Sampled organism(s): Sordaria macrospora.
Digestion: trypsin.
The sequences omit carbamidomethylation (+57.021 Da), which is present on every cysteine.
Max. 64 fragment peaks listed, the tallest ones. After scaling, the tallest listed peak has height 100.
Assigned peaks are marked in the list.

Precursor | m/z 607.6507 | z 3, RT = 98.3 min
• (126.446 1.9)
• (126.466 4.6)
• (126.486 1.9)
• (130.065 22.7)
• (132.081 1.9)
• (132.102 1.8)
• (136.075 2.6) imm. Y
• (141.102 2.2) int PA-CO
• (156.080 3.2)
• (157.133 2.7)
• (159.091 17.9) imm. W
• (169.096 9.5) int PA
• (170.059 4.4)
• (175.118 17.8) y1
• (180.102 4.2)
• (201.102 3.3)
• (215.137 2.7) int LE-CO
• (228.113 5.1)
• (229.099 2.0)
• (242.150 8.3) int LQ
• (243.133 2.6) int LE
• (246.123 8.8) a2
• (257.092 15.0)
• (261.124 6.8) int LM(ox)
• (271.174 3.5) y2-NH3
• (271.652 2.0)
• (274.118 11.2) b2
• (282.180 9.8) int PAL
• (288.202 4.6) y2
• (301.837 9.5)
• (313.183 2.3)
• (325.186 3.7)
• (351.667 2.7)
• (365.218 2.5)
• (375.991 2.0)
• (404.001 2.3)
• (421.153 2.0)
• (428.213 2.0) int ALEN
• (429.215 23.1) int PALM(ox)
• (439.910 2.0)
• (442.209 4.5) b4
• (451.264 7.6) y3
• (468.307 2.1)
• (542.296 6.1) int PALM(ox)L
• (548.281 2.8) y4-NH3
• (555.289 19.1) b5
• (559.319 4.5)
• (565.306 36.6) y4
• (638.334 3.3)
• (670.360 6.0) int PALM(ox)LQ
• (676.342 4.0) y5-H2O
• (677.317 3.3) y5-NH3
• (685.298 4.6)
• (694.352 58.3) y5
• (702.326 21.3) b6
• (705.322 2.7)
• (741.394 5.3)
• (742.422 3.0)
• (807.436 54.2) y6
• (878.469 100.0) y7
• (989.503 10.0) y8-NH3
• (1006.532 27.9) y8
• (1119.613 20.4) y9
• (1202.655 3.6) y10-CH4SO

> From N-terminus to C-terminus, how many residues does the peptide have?
Length: 15 residues.

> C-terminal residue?
Arginine, R.

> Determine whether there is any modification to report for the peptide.
Yep: oxidation on M6.

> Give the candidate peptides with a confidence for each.
WSPALM(ox)LQALENYLR
How sure: 99%
Could also be: nothing close

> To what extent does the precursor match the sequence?
m/z calculated: 607.6503. Resulting error: +0.6 ppm.

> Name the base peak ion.
Assignment for m/z 878.469: y7, i.e. the last 7 residues (ALENYLR), charge 1+.

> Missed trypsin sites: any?
Missed sites: 0.